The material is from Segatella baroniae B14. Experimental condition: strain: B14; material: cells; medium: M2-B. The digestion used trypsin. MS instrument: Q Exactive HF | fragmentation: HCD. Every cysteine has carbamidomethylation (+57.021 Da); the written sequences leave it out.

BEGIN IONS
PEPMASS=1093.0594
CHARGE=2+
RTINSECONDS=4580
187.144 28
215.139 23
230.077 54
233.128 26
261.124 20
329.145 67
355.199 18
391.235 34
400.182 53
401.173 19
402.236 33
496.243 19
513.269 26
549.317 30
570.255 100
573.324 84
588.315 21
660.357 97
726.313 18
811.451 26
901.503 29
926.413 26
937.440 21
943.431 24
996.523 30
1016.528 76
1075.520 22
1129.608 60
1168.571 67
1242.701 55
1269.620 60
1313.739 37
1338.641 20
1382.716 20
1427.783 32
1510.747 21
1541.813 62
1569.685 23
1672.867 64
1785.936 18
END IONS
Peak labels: 573.324: y5+, 660.357: y6+, 901.503: y8+, 1016.528: y9+, 1129.608: y10+, 1242.701: y11+, 1313.739: y12+, 1427.783: y13+, 1541.813: y14+, 1672.867: y15+, 1785.936: y16+, 230.077: b2+, 329.145: b3+, 400.182: b4+, 513.269: b5+, 943.431: b9+, 496.243: b5-NH3+, 926.413: b9-NH3+
Proposed peptide: DNVALMNNALIDQISPETVK - 0.99
Mods: none | Elemental formula: C93H157N25O33S | Error: -2.5 ppm | Cleavages seen: 13 of 19 | Source protein: Outer membrane protein beta-barrel domain-containing protein (PBR_0448, D8DUG8) | Residues: 172-191 | Protein's organism: Segatella baroniae | Observed mass: 2184.104 Da | Order not fixed by the main ion series: D1-N2, Q13-I14, P16-K20